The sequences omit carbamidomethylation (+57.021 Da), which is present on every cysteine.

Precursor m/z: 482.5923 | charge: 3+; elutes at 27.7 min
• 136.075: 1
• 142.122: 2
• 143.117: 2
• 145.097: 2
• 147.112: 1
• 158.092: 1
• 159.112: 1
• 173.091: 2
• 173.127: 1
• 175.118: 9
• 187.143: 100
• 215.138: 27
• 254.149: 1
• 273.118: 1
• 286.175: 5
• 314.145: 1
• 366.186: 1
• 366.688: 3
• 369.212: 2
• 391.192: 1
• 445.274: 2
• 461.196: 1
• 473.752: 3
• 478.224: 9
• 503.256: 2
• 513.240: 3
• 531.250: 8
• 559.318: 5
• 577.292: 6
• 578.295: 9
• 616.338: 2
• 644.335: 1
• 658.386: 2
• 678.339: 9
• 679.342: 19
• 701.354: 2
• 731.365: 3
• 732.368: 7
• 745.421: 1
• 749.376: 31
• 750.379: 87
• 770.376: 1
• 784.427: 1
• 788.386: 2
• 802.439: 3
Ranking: {"RGTTS[+27.9949]LGSVNAQVK": 0.20, "RGTT[+27.9949]SLGSVNAQVK": 0.10, "RGT[+27.9949]TSLGSVNAQVK": 0.05}
Ions assigned, taking the likeliest candidate: 147.112 = y1, 158.092 = b3^2, 445.274 = y4, 503.256 = a5, 513.240 = b5-18, 531.250 = b5, 559.318 = y5, 616.338 = a6, 644.335 = b6, 658.386 = y6, 701.354 = b7, 745.421 = y7, 770.376 = b8-18, 784.427 = y8-18, 788.386 = b8, 802.439 = y8

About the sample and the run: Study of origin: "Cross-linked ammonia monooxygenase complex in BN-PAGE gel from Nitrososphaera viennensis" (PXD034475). The sample analysed here came from Nitrososphaera viennensis EN76. Conditions of this sample: strain: EN76; material: membrane protein complex (ammonia monooxygenase band); treatment: DSSO cross-linking; medium: freshwater medium with ammonium chloride and pyruvate, continuous culture; extract: DDM membrane extract, BN-PAGE band 7. Cleavage enzyme: trypsin. Acquisition details: instrument Q Exactive HF, fragmentation HCD.